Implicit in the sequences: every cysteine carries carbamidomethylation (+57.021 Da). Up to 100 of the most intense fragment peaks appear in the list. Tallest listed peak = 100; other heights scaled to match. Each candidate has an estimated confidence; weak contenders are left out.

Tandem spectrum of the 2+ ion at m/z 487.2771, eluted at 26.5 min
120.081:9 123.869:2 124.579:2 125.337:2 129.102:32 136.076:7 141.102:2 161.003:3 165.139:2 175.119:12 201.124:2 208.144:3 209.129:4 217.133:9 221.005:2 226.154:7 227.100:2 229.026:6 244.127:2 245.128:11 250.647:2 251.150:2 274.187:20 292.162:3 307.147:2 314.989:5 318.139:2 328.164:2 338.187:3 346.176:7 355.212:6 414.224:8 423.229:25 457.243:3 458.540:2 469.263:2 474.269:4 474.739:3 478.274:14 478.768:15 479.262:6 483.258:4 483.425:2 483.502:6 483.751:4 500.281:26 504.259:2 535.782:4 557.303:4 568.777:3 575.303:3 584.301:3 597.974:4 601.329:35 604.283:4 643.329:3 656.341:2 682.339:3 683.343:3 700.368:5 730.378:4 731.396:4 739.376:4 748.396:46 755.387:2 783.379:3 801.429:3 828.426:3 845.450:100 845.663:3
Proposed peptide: KPFTPEVR
Reliability: high, 99%
PTMs: none | Calculated mass: 972.5393 Da | Mass error: +0.4 ppm | Explained intensity: 71% | Bond coverage: 6 of 7 | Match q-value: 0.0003 | Organism: Homo sapiens | Neutral mass: 972.540 Da
Assignments: 845.450 y7+, 748.396 y6+, 601.329 y5+, 500.281 y4+, 423.229 y7++, 274.187 y2+, 478.768 precursor-NH3++, 478.274 precursor-H2O++, 175.119 y1+, 245.128 PF internal, 120.081 F immonium, 217.133 PF-CO internal, 414.224 y7-H2O++, 226.154 b2+, 346.176 PFT internal, 355.212 b3-H2O+, 700.368 b6+, 483.258 y4-NH3+, 474.269 b4+, 209.129 b2-NH3+, 457.243 b4-NH3+, 584.301 y5-NH3+, 828.426 y7-NH3+, 683.343 b6-NH3+, 208.144 b2-H2O+, 292.162 y5-H2O++, 250.647 y4++, 328.164 PFT-H2O internal

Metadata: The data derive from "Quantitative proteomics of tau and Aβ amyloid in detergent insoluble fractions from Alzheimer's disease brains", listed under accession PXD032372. Sample: Homo sapiens. Sample conditions: material: frontal cortex; clinical group: Alzheimer's disease. The enzyme used for digestion was Lys-N. Spectra were recorded on Orbitrap Eclipse using HCD fragmentation.